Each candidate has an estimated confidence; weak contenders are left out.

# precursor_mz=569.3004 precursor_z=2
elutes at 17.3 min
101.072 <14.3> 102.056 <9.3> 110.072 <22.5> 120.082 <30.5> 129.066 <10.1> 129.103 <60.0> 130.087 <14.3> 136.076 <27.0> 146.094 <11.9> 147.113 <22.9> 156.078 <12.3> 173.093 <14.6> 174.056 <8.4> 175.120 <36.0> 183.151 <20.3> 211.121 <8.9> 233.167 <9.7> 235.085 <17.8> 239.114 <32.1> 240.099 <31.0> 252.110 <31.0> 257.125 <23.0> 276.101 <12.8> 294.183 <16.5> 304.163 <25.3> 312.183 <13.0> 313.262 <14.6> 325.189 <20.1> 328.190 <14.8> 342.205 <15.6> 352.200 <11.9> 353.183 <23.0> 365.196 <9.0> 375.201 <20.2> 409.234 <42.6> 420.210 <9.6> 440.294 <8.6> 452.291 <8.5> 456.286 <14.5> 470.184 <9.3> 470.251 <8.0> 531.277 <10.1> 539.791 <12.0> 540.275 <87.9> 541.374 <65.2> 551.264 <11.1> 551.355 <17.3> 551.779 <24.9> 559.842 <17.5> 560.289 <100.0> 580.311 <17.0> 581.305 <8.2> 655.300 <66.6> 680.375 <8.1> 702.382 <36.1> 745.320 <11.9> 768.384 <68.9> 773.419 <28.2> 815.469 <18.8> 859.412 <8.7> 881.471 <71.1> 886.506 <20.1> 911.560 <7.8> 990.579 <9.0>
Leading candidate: QQILDMPHR
Estimated confidence: 99%
Precursor mass error: +8.9 ppm
Bonds covered: 7 of 8
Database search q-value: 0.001
Neutral mass: 1136.586 Da
Residues whose order the peaks leave open: none
Peak assignments:
| m/z | ion |
|---|---|
| 101.072 | a1 |
| 110.072 | imm H |
| 175.120 | y1 |
| 239.114 | b2-H2O |
| 240.099 | b2-NH3 |
| 257.125 | b2 |
| 312.183 | y2 |
| 342.205 | ILD internal |
| 352.200 | b3-H2O |
| 353.183 | b3-NH3 |
| 409.234 | y3 |
| 540.275 | y4 |
| 560.289 | parent-H2O++ |
| 580.311 | b5-H2O |
| 655.300 | y5 |
| 768.384 | y6 |
| 881.471 | y7 |

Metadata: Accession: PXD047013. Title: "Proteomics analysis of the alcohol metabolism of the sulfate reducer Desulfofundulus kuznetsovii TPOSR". The sample was prepared from Desulfofundulus sp. TPOSR. Conditions of this sample: strain: TPOSR (DSM 110707); genome: GCF_011393055.1; material: cells; time: mid-exponential phase. Digestion protease: trypsin. Mass spectrometer: Orbitrap Exploris 480. Fragmentation method: HCD.